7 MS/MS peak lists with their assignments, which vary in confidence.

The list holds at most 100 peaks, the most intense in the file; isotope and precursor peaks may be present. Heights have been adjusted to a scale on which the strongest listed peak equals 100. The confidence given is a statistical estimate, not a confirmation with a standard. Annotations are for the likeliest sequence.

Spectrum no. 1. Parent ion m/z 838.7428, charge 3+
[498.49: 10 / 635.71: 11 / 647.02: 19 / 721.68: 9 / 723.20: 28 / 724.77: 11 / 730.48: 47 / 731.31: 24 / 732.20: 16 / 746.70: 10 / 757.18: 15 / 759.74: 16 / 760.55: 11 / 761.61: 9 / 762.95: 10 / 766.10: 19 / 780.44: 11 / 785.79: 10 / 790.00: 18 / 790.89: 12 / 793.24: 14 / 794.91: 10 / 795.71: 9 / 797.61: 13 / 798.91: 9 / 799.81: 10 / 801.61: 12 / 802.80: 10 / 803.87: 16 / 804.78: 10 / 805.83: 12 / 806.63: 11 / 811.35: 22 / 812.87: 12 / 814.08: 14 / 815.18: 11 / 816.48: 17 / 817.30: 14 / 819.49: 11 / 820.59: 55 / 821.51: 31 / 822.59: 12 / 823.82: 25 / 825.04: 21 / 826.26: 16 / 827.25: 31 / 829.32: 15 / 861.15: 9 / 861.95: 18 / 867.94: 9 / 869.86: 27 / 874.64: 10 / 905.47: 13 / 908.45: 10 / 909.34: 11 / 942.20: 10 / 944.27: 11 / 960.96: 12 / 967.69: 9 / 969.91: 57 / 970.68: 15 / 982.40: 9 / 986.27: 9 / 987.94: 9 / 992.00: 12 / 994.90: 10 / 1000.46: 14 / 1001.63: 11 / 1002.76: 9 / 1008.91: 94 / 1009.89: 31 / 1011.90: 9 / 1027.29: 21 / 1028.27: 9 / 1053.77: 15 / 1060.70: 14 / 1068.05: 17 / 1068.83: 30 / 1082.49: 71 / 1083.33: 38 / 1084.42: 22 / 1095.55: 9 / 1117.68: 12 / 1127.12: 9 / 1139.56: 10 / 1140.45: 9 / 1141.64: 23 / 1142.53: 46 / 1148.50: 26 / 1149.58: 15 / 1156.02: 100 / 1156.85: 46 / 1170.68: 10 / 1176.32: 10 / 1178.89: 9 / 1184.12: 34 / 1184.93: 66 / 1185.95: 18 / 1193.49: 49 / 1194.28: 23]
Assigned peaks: b19 2+ at 1156.02; b17 2+ at 1008.91; b18 2+ at 1082.49; b20 2+ at 1184.93; y16 2+ at 969.91; y20 2+ at 1184.12; y7 at 827.25; y19 2+ at 1148.50; b8 at 905.47
Call: FAELDAEQ(+0.98)RPFRPEEAEFFGK
Certainty: leaning
Close rivals: FAELDAEQRPFRPEEAEFFGK as its M+1 isotope, doubtful

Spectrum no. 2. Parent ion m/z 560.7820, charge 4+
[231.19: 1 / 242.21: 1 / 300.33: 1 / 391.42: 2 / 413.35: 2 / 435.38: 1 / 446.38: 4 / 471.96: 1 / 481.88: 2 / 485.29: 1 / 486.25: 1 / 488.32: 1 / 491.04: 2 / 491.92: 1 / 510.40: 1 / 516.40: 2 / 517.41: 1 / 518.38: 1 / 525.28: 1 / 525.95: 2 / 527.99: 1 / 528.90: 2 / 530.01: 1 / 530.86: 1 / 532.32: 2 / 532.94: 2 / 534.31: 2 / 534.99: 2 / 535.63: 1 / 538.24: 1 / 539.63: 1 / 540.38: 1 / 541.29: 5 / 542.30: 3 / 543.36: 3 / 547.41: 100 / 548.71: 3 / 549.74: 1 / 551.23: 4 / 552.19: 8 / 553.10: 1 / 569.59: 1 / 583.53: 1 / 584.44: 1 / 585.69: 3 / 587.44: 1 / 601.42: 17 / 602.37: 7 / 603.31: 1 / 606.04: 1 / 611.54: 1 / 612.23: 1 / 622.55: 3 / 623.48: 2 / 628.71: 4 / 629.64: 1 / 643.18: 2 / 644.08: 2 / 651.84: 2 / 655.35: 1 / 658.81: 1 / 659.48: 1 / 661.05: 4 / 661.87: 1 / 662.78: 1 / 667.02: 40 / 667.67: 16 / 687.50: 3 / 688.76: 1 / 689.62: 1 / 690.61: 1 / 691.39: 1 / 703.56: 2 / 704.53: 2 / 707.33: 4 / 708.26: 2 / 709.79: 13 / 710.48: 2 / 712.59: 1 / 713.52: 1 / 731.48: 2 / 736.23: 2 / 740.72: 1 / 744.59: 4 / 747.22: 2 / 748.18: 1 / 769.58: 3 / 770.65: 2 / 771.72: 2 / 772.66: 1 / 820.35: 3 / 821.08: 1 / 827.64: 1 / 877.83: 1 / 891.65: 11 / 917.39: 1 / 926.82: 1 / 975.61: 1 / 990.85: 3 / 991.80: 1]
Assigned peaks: y13 3+ at 547.41; y16 3+ at 667.02; b5 at 601.42; b11 2+ at 667.67; y17 3+ at 709.79; b5 13C at 602.37; y11 2+ at 707.33; y13 2+ at 820.35; y6 at 769.58; y5 at 622.55; y10 2+ at 643.18; y5 13C at 623.48
Call: LKDEDPEKYQSHFSQFIK as its M+1 isotope
Certainty: leaning
Close rivals: LKDEDPEKYQ(+0.98)SHFSQFIK, doubtful

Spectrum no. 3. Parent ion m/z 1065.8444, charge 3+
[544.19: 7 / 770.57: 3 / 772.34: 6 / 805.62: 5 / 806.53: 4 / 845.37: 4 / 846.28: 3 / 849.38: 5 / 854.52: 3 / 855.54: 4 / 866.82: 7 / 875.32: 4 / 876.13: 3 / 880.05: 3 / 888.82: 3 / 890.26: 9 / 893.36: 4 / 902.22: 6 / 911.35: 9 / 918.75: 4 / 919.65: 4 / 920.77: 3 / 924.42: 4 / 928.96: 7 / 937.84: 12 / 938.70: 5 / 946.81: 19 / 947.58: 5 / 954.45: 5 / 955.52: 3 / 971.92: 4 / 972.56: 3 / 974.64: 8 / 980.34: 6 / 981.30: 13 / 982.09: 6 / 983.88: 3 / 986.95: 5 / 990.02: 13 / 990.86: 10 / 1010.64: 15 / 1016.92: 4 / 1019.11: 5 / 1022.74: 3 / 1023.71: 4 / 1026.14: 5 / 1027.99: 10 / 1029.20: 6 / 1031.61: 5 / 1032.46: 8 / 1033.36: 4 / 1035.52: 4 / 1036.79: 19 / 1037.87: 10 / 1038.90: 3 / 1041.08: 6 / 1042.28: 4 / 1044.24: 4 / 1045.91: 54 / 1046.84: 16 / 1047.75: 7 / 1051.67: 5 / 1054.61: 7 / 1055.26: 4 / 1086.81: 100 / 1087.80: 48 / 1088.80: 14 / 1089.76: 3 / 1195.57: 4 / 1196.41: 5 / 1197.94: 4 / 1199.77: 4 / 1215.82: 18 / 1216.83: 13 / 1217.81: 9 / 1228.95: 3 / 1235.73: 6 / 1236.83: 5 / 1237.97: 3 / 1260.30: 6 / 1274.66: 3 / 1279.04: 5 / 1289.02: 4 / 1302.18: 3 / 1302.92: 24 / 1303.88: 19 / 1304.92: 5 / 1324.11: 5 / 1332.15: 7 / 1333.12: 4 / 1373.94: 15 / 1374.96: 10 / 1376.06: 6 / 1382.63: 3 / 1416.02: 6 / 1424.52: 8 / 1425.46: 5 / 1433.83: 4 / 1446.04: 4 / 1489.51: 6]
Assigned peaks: y10 at 1086.81; b21-H2O 2+ at 1045.91; y10 13C at 1087.80; y12 at 1302.92; b19 2+ at 946.81; y20 2+ at 1036.79; y12 13C at 1303.88; y11 at 1215.82; y13 at 1373.94; b20-H2O 2+ at 981.30; y11 13C at 1216.83; b19-H2O 2+ at 937.84; b18 2+ at 911.35; b28 2+ at 1424.52; b12 at 1235.73; b10 at 1051.67; y7 at 805.62; b12 13C at 1236.83
Call: LDTTTSTTDDAIGKEEAAASEPALEETVEAK as its M+2 isotope
Certainty: confident
Close rivals: -

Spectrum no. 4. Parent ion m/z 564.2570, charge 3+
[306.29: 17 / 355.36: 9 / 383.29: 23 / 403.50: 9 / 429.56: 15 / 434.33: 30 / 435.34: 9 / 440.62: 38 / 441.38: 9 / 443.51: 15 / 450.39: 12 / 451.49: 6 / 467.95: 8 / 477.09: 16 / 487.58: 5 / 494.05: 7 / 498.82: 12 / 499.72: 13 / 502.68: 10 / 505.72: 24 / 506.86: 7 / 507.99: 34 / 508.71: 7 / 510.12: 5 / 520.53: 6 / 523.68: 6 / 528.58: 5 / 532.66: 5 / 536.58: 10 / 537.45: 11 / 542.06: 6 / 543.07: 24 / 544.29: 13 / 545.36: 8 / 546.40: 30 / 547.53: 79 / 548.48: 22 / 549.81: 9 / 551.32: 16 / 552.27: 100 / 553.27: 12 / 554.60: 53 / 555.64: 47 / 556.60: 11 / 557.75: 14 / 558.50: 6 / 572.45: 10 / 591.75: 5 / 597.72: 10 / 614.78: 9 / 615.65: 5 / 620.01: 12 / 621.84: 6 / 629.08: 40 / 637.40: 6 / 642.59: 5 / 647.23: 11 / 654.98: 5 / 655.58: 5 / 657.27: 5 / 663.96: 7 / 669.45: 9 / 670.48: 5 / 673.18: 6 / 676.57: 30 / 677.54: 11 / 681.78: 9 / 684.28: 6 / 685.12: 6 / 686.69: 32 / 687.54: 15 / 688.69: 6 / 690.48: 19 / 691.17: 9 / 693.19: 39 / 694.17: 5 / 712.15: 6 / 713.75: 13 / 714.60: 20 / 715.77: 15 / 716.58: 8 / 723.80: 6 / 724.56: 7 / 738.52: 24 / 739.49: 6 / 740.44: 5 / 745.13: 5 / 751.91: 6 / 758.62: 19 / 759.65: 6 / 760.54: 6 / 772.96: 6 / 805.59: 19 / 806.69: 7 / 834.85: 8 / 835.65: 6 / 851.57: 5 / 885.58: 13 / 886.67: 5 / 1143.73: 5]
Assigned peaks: y4 at 547.53; b10 2+ at 629.08; b11 2+ at 693.19; b8 2+ at 507.99; y5 at 676.57; y3 or b7-H2O 2+ at 434.33; b6 at 738.52; y4 13C at 548.48; y6 at 805.59; b12 2+ or y11 2+ at 758.62; y2 at 306.29; y7 2+ at 477.09; b7 2+ at 443.51; b7 at 885.58; b10-H2O 2+ at 620.01; y5 13C at 677.54; b9 2+ at 572.45; y6 2+ at 403.50; y6 13C at 806.69; b6 13C at 739.49; b7 13C at 886.67; b9 at 1143.73
Call: SSRDEYFEELQMR as its M+1 isotope
Certainty: confident
Close rivals: -

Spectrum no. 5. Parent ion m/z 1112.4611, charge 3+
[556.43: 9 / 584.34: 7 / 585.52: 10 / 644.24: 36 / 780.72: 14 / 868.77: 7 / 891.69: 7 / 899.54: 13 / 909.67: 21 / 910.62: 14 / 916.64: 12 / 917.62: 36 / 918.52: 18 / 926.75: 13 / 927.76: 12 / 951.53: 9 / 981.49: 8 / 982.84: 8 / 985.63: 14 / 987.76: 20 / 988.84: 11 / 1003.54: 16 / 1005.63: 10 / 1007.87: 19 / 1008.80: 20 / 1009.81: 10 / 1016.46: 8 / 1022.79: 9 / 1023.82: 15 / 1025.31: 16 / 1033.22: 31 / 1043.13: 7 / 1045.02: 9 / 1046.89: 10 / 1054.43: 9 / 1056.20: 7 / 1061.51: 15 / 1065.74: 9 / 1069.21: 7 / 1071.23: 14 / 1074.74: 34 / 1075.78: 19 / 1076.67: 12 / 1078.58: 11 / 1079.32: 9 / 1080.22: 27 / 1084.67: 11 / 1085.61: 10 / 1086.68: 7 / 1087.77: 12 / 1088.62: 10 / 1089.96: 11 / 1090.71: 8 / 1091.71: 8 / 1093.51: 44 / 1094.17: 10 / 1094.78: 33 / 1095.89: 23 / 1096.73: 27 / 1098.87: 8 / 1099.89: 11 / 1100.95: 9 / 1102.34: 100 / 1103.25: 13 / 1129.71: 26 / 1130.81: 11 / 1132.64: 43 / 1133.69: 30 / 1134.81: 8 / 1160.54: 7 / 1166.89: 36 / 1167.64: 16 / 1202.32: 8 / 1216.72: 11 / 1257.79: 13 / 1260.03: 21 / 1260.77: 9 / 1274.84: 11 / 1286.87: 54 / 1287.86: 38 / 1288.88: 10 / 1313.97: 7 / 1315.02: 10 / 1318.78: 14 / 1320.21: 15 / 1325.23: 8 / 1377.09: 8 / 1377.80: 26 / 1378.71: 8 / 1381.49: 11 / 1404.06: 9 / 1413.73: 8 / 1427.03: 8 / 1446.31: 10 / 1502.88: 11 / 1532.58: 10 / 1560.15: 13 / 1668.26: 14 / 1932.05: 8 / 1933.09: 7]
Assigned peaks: y22 2+ at 1102.34; y12 at 1286.87; b10 at 1132.64; y12 13C at 1287.86; y23 2+ at 1166.89; y12 2+ or b12 2+ at 644.24; y10 at 1074.74; b10 13C at 1133.69; y25 2+ at 1260.03; y9 at 987.76; y10 13C at 1075.78; y20 2+ or b20 2+ at 1025.31; b9 at 1003.54; b9-H2O at 985.63; y15 2+ or b15 2+ at 780.72; y9 13C at 988.84; y27 2+ at 1381.49; y14 at 1502.88; b30 2+ at 1532.58; b5-H2O at 556.43; b26 2+ at 1325.23; y24 2+ at 1202.32
Call: ESVEENEDAEPGSEGSEGSEPDSPFGEDGLPR as its M+1 isotope
Certainty: fairly confident
Close rivals: -

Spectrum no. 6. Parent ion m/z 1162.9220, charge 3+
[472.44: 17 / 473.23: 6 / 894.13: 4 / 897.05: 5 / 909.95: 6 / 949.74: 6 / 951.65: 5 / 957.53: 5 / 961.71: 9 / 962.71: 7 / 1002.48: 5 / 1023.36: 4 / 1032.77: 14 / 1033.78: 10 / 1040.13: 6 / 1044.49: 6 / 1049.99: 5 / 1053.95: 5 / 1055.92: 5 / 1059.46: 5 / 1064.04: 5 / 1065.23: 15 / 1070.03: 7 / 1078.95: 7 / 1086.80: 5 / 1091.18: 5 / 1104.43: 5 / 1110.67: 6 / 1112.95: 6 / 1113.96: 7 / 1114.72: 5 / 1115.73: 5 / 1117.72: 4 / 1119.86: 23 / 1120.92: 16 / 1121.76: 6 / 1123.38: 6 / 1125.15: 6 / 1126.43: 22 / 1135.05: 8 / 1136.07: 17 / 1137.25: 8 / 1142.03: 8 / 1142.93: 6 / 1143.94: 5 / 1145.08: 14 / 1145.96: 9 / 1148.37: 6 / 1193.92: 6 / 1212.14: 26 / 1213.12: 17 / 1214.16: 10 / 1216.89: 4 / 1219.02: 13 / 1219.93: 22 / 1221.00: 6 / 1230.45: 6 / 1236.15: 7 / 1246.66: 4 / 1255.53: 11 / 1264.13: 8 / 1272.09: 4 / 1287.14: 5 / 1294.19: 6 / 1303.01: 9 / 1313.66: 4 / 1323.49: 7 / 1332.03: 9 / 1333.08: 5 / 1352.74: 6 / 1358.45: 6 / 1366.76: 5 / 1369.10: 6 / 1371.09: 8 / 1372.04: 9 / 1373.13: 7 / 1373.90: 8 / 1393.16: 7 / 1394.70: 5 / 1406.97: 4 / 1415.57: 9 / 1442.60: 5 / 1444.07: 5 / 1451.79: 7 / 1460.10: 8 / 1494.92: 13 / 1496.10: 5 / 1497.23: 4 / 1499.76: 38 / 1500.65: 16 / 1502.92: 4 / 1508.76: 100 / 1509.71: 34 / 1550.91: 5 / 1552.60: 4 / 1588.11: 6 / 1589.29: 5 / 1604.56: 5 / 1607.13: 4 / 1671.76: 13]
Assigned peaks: y10 at 1119.86; b22-H2O 2+ at 1126.43; y4 at 472.44; y10 13C at 1120.92; y9 at 1032.77; y11 at 1219.02; y9 13C at 1033.78; y8 at 961.71; y12 at 1332.03; b25 2+ at 1264.13; b22 2+ at 1135.05; y13 at 1460.10; b21 2+ at 1078.95; y14 at 1588.11; y14 13C at 1589.29; y12 13C at 1333.08; y19 2+ at 1059.46; b18 2+ at 894.13
Call: SKAETEAGETGPLVTEADIQQIVSAW(+31.99)TGIPVEK
Certainty: doubtful
Close rivals: -

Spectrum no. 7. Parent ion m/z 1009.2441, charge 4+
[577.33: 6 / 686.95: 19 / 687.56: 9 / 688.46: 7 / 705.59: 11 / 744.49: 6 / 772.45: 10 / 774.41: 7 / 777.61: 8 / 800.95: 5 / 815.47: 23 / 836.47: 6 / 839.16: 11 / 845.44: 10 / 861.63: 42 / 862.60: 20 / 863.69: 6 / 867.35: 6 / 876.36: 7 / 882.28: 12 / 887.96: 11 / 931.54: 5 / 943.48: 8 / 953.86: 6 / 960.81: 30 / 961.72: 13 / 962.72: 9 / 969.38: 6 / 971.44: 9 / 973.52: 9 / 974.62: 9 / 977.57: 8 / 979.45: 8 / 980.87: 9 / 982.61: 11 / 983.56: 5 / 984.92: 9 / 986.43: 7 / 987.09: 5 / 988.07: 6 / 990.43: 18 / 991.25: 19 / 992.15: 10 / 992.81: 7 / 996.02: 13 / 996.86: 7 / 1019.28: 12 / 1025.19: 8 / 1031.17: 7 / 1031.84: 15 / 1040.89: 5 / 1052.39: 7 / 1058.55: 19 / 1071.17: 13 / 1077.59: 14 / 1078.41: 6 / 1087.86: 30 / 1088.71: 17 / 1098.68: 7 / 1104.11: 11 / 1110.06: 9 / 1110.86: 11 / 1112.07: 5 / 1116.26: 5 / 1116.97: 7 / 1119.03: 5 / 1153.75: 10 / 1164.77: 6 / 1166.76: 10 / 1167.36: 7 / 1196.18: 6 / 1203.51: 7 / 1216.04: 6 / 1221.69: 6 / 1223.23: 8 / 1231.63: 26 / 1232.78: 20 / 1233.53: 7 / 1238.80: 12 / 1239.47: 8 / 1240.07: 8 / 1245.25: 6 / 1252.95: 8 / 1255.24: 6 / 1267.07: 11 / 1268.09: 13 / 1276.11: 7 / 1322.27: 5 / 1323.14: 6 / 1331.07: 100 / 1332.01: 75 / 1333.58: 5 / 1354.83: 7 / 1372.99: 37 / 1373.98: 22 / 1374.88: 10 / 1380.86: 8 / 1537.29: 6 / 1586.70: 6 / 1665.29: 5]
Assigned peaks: b26 2+ at 1331.07; y9 at 861.63; y14 at 1372.99; b21 2+ at 1087.86; y10 at 960.81; y14 13C at 1373.98; y9 13C at 862.60; b20 2+ at 1031.84; y10 13C at 961.72; y7 at 705.59; b25 3+ at 845.44; b22 2+ at 1116.97; y14-H2O at 1354.83; b23 2+ at 1167.36
Call: GVSTTLDGEETKQ(+0.98)EAAKDEALGTEAQPDTVVGVEEGATAK as its M+1 isotope
Certainty: leaning
Close rivals: GVSTTLDGEETKQEAAKDEALGTEAQPDTVVGVEEGATAK as its M+2 isotope, doubtful

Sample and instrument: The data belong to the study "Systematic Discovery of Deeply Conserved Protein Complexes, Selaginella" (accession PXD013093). Sample organism: Selaginella moellendorffii. The digest was prepared with trypsin. Tandem mass spectra were obtained on Orbitrap Fusion Lumos. The fragment scans are low resolution (about ±0.5 m/z).